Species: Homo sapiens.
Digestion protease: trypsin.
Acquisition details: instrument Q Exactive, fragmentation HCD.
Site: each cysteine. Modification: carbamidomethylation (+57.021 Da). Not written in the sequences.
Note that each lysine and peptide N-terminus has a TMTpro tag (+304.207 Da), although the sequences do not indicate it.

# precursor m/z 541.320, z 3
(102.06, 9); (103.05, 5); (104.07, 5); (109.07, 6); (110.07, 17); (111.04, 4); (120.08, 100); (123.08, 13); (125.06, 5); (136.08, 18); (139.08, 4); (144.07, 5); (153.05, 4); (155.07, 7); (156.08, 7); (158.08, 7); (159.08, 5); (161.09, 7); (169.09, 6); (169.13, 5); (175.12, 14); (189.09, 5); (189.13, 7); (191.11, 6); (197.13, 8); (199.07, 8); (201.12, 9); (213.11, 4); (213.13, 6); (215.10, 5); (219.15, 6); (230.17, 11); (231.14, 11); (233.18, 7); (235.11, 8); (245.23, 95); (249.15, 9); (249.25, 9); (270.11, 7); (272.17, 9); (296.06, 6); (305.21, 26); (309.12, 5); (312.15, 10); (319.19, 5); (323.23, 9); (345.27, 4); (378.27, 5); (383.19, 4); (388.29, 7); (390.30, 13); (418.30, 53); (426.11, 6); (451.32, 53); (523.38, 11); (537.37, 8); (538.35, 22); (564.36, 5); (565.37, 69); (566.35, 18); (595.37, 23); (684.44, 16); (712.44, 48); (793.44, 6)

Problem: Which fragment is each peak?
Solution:
  451.32 y1 +K
  538.35 y2 +S
  595.37 y3 +G
  418.30 b1 +L
  565.37 b2 +F
  712.44 b3 +F
  793.44 y5-H2O
  390.30 a1
  537.37 a2
  684.44 a3
  159.08 internal-TG
  215.10 internal-VD
  120.08 immonium F
  305.21 intact tag

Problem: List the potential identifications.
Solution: LFFVDTGSK (very high, 99%)

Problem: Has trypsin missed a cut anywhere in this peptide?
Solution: No, none.

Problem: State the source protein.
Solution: Ribosome biogenesis protein NOP53 (NOP53, Q9NZM5), residues 86 to 94.